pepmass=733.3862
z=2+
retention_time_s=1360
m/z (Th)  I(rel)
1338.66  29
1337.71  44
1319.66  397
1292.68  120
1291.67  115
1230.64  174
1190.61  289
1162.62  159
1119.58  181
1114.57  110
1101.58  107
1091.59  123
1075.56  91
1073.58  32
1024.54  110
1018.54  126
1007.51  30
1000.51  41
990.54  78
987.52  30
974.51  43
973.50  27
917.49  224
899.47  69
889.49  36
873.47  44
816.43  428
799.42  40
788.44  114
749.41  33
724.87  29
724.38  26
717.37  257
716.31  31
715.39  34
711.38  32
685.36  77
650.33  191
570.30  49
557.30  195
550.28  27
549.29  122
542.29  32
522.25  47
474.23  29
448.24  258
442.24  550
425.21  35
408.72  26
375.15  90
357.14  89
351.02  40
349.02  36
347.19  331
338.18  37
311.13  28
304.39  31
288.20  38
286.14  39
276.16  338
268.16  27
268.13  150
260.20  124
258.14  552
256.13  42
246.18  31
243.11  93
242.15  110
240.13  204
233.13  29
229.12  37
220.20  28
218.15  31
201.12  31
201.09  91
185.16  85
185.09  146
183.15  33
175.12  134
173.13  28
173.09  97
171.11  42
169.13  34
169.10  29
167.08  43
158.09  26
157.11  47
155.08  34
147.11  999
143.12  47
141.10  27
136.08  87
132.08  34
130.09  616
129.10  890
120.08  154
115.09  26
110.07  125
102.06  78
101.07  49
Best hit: RLGDQFVTTTAEK (secure, 99%)
Calculated mass: 1464.7573 Da | Mass error: +0.4 ppm | Backbone bonds with an ion: 9 of 12 | Protein: Uncharacterized protein (PCOR1329_LOCUS30016, A0ABN9SJ92) | Protein positions: 16-28 | Precursor neutral mass: 1464.758 Da | Residues whose order the peaks leave open: R1-D4
Ion assignments: y1 at 147.11, y2 at 276.16, y3 at 347.19, y4 at 448.24, y5 at 549.29, y6 at 650.33, y7 at 749.41, y9 at 1024.54, b4 at 442.24, b5 at 570.30, b6 at 717.37, b7 at 816.43, b7(2+) at 408.72, b8 at 917.49, b9 at 1018.54, b10 at 1119.58, b11 at 1190.61, b12 at 1319.66, y1-H2O at 129.10, y1-NH3 at 130.09, y2-H2O at 258.14, y9-NH3 at 1007.51, y12-H2O at 1291.67, b4-NH3 at 425.21, b7-NH3 at 799.42, b8-H2O at 899.47, b9-H2O at 1000.51, b10-H2O at 1101.58, a7 at 788.44, a8 at 889.49, a11 at 1162.62, parent-H2O(2+) at 724.38, parent-NH3(2+) at 724.87, int(LG-CO) at 143.12, int(TA-H2O) at 155.08, int(LG) at 171.11, int(TA) at 173.09, int(VT-CO) at 173.13, int(AE) at 201.09, int(VT) at 201.12, int(LGD) at 286.14, immonium Q at 101.07, immonium E at 102.06, immonium F at 120.08, y12-H2O iso1 at 1292.68

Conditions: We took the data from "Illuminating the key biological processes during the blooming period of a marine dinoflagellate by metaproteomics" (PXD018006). The material is from Prorocentrum donghaiense. Proteins were cut into peptides with trypsin. Fragment spectra were generated by HCD and measured on Q Exactive HF.